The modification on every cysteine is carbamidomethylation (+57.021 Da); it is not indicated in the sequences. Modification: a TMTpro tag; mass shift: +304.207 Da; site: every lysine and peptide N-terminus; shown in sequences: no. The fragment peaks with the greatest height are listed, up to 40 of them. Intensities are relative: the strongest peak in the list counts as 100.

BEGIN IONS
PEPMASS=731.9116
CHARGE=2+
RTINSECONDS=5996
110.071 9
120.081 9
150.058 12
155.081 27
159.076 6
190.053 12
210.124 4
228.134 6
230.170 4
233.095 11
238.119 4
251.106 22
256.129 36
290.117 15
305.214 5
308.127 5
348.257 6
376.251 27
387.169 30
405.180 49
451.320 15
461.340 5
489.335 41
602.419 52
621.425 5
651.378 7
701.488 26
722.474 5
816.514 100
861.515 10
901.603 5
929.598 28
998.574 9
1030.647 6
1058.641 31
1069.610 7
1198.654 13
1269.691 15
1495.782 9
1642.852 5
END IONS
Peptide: AILVDLEPGTM
P(correct): 99%
Competing matches: none
Chemical formula: C59[13C]7H112N12[15N]2O20S; Theoretical neutral mass: 1461.8074 Da; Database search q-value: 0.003; Neutral mass: 1461.809 Da; Residues the ladder does not order: none
Explained peaks:
y1+ 150.06
internal PG 155.08
internal GT 159.08
y2-H2O+ 233.10
internal PGT-H2O 238.12
y2+ 251.11
internal PGT 256.13
y3-H2O+ 290.12
cleaved tag 305.21
y3+ 308.13
a1+ 348.26
b1+ 376.25
y4-H2O+ 387.17
y4+ 405.18
a2+ 461.34
b2+ 489.34
b3+ 602.42
b4+ 701.49
b5+ 816.51
a6+ 901.60
b6+ 929.60
a7+ 1030.65
b7+ 1058.64

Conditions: The sample analysed here came from Rattus norvegicus. The sample: material: hippocampus; time: aged (70 weeks old at start); tmt mix: ethanol gavage and water gavage rats; fraction: 24. The proteins were cleaved with trypsin. The mass spectrometer used for acquisition was Q Exactive HF.